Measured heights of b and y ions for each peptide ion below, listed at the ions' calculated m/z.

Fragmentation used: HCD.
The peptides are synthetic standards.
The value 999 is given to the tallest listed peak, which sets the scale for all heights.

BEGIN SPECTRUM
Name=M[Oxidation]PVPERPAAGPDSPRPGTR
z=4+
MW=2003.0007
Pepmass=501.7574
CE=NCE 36
                 n        mass/charge Relative intensity         assignment
---------------------------------------------------------------------------
                 1            830.929                 17             y16^2+
                 2            823.413                 18                 b7
                 3            770.427                 16                 y7
                 4            639.831                220             y13^2+
                 5            619.662                292             y18^3+
                 6            591.305                 43             y12^2+
                 7            587.311                190             y17^3+
                 8            555.786                 64             y11^2+
                 9            554.289                999             y16^3+
                10            525.596                 16             b15^3+
                11            521.938                 41             y15^3+
                12            520.268                 65             y10^2+
                13            511.758                  9             b10^2+
                14            491.757                 29              y9^2+
                15            483.247                 14              b9^2+
                16            478.924                 87             y14^3+
                17            443.230                 28              y8^2+
                18            430.241                144                 y4
                19            426.890                 17             y13^3+
                20            385.717                778              y7^2+
                21            344.164                 67                 b3
                22            342.201                 38              y6^2+
                23            333.188                 11                 y3
                24            328.174                  7              y9^3+
                25            293.675                  5              y5^2+
                26            245.095                 68                 b2
                27            215.624                 13              y4^2+
                28            175.119                 68                 y1
END SPECTRUM

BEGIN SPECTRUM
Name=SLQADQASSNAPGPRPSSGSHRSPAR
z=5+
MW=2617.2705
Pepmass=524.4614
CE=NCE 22
                 n        mass/charge Relative intensity         assignment
---------------------------------------------------------------------------
                 1            740.360                 40             y22^3+
                 2            714.342                 82                 b7
                 3            659.332                245             y20^3+
                 4            643.305                187                 b6
                 5            635.653                907             y19^3+
                 6            606.642                578             y18^3+
                 7            577.631                324             y17^3+
                 8            569.789                 22             y11^2+
                 9            539.617                148             y16^3+
                10            521.263                151             y10^2+
                11            515.938                999             y15^3+
                12            515.246                125                 b5
                13            483.587                 29             y14^3+
                14            477.747                 23              y9^2+
                15            400.219                 46                 b4
                16            329.182                 57                 b3
                17            201.123                151                 b2
                18            175.119                 11                 y1
END SPECTRUM

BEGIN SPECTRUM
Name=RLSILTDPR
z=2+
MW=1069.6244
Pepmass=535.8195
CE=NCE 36
                 n        mass/charge Relative intensity         assignment
---------------------------------------------------------------------------
                 1            914.531                  4                 y8
                 2            799.467                621                 b7
                 3            684.440                 18                 b6
                 4            583.393                  7                 b5
                 5            470.309                  6                 b4
                 6            357.224                  3                 b3
                 7            272.172                999                 y2
                 8            270.192                  4                 b2
                 9            175.119                136                 y1
END SPECTRUM

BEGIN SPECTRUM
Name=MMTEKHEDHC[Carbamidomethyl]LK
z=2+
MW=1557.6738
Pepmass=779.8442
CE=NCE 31
                 n        mass/charge Relative intensity         assignment
---------------------------------------------------------------------------
                 1           1296.600                432                y10
                 2           1139.461                241                 b9
                 3           1002.402                494                 b8
                 4            938.415                999                 y7
                 5            801.356                276                 y6
                 6            758.332                262                 b6
                 7            714.324                283             y11^2+
                 8            706.791                697             b11^2+
                 9            650.249                546             b10^2+
                10            648.804                799             y10^2+
                11            557.286                556                 y4
                12            420.228                465                 y3
                13            263.088                546                 b2
                14            147.113                199                 y1
END SPECTRUM

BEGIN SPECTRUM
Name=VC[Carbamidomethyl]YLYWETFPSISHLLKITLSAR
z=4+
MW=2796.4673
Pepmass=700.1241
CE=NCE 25
                 n        mass/charge Relative intensity         assignment
---------------------------------------------------------------------------
                 1           1131.618                 18             y19^2+
                 2           1115.487                 33                 b8
                 3           1050.086                 37             y18^2+
                 4           1014.439                 38                 b7
                 5            957.046                 78             y17^2+
                 6            900.140                 19             y22^3+
                 7            892.525                170             y16^2+
                 8            885.396                 57                 b6
                 9            842.001                134             y15^2+
                10            792.442                 23             y20^3+
                11            768.467                999             y14^2+
                12            754.748                 68             y19^3+
                13            719.941                 55             y13^2+
                14            700.393                585             y18^3+
                15            699.317                 90                 b5
                16            676.425                 13             y12^2+
                17            660.404                  8                 y6
                18            638.367                 17             y17^3+
                19            619.883                 19             y11^2+
                20            595.352                 24             y16^3+
                21            561.670                 76             y15^3+
                22            547.320                 13                 y5
                23            536.254                 51                 b4
                24            512.647                292             y14^3+
                25            423.170                 57                 b3
                26            260.106                120                 b2
END SPECTRUM

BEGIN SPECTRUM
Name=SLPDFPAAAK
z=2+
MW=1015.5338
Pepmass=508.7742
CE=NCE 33
                 n        mass/charge Relative intensity         assignment
---------------------------------------------------------------------------
                 1            816.425                361                 y8
                 2            799.398                  4                 b8
                 3            719.372                352                 y7
                 4            604.345                416                 y6
                 5            465.258                  3              y9^2+
                 6            457.277                483                 y5
                 7            408.716                999              y8^2+
                 8            360.224                 33                 y4
                 9            302.676                  9              y6^2+
                10            289.187                 63                 y3
                11            229.142                  5              y5^2+
                12            218.150                 53                 y2
                13            201.123                111                 b2
                14            147.113                 82                 y1
END SPECTRUM

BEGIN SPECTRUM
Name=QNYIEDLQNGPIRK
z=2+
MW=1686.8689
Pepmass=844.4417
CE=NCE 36
                 n        mass/charge Relative intensity         assignment
---------------------------------------------------------------------------
                 1           1282.711                615                y11
                 2           1169.627                999                y10
                 3           1040.585                692                 y9
                 4            925.558                821                 y8
                 5            812.474                654                 y7
                 6            684.415                275                 y6
                 7            570.372                967                 y5
                 8            406.172                302                 b3
                 9            243.109                547                 b2
                10            147.113                613                 y1
END SPECTRUM

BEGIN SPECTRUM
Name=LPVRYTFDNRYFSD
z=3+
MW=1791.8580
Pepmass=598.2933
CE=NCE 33
                 n        mass/charge Relative intensity         assignment
---------------------------------------------------------------------------
                 1           1327.559                 12                y10
                 2           1164.496                  7                 y9
                 3           1063.448                 34                 y8
                 4            992.520                 44                 b8
                 5            916.380                100                 y7
                 6            877.493                  6                 b7
                 7            840.394                999             y13^2+
                 8            830.418                 67             b13^2+
                 9            801.353                178                 y6
                10            791.868                235             y12^2+
                11            786.902                121             b12^2+
                12            742.334                 38             y11^2+
                13            713.367                 79             b11^2+
                14            687.310                 20                 y5
                15            631.836                103             b10^2+
                16            629.377                  4                 b5
                17            553.785                  3              b9^2+
                18            532.228                  3              y8^2+
                19            531.209                  4                 y4
                20            496.764                  6              b8^2+
                21            466.314                 12                 b4
                22            368.145                 17                 y3
                23            365.716                 11              b6^2+
                24            315.192                  4              b5^2+
                25            221.077                221                 y2
                26            211.144                 28                 b2
                27            134.045                167                 y1
END SPECTRUM

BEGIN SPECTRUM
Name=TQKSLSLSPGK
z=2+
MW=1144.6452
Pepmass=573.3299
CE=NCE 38
                 n        mass/charge Relative intensity         assignment
---------------------------------------------------------------------------
                 1           1044.605                  3                y10
                 2            916.546                205                 y9
                 3            845.473                 15                 b8
                 4            788.451                249                 y8
                 5            758.441                 13                 b7
                 6            701.419                 90                 y7
                 7            645.357                 20                 b6
                 8            588.335                128                 y6
                 9            558.325                 24                 b5
                10            522.806                  6             y10^2+
                11            501.303                 39                 y5
                12            458.777                 58              y9^2+
                13            445.241                 65                 b4
                14            388.219                300                 y4
                15            358.208                 27                 b3
                16            301.187                999                 y3
                17            230.114                293                 b2
                18            204.134                222                 y2
                19            147.113                152                 y1
END SPECTRUM

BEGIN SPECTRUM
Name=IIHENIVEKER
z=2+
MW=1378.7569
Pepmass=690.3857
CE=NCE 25
                 n        mass/charge Relative intensity         assignment
---------------------------------------------------------------------------
                 1           1205.652                 21                b10
                 2           1153.596                 76                 y9
                 3           1076.610                  9                 b9
                 4           1016.537                145                 y8
                 5            948.515                 32                 b8
                 6            887.495                111                 y7
                 7            819.472                 23                 b7
                 8            773.452                 39                 y6
                 9            720.404                 36                 b6
                10            660.367                 59                 y5
                11            633.844                113             y10^2+
                12            607.320                 31                 b5
                13            577.302                999              y9^2+
                14            561.299                 21                 y4
                15            508.772                  8              y8^2+
                16            493.277                 60                 b4
                17            432.257                 57                 y3
                18            364.234                110                 b3
                19            304.164                 12              b5^2+
                20            304.162                 12                 y2
                21            227.175                 32                 b2
                22            175.119                 46                 y1
END SPECTRUM

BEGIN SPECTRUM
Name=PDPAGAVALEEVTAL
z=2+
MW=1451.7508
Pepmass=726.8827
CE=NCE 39
                 n        mass/charge Relative intensity         assignment
---------------------------------------------------------------------------
                 1           1050.510                220                b11
                 2            921.468                266                b10
                 3            792.425                311                 b9
                 4            679.341                999                 b8
                 5            661.340                 79                 y6
                 6            608.304                842                 b7
                 7            509.235                879                 b6
                 8            438.198                205                 b5
                 9            403.255                 53                 y4
                10            381.177                300                 b4
                11            310.140                165                 b3
                12            304.187                105                 y3
                13            213.087                634                 b2
                14            203.139                519                 y2
                15            132.102                668                 y1
END SPECTRUM